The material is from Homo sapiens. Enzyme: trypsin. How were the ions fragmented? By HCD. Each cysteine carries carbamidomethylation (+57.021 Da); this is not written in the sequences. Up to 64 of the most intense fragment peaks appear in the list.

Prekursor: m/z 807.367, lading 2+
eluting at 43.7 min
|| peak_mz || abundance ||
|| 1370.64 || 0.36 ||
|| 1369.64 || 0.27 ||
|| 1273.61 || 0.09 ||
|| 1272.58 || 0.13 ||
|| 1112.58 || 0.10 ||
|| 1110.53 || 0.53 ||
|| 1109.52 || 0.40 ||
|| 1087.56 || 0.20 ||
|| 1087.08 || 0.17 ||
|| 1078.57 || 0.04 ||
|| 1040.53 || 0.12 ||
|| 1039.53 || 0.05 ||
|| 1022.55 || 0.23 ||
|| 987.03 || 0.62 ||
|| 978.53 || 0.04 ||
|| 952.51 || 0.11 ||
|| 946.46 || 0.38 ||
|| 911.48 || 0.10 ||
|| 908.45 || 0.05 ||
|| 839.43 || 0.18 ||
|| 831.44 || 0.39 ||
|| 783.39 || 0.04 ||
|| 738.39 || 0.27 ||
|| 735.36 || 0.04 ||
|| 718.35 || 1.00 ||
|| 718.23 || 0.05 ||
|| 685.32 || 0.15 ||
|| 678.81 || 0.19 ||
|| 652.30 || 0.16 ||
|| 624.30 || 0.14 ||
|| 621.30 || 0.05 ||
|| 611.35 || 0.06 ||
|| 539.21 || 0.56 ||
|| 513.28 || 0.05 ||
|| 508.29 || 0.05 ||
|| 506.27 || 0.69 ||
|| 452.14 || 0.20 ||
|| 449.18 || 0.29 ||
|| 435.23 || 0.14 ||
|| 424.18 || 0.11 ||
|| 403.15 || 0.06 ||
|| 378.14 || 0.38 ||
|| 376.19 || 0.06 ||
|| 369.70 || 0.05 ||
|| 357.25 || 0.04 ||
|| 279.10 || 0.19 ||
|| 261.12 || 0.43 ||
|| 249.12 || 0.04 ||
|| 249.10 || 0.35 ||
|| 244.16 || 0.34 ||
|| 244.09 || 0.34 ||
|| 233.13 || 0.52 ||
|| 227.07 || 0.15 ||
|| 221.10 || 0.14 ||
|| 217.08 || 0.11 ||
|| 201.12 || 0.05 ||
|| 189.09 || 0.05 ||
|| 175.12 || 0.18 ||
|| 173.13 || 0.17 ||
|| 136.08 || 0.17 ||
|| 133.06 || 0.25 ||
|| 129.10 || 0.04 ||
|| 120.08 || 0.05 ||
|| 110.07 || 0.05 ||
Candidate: DQPYYDIPDAPYR picked at isotope +1
P(correct): 90%
Mods: none | Theoretical neutral mass: 1611.7205 Da | Matched intensity: 47% | Protein: Phosphatidylinositol 4-kinase alpha (PI4KA, P42356) | Location: 1028-1040 | Taxon: Homo sapiens | Order not shown by the fragments: D1-Q2, P11-Y12
Fragment assignments: y1 175.12, y3 435.23, y4 506.27, y5 621.30, y6 718.35, y7 831.44, y8 946.46, y9 1109.52, y10 1272.58, y11 1369.64, y11^2+ 685.32, b2 244.09, b2-NH3 227.07, int. PYY 424.18, int. PYYD 539.21, int. PYYDI 652.30, imm Y 136.08, y9 M+1 1110.53, y11 M+1 1370.64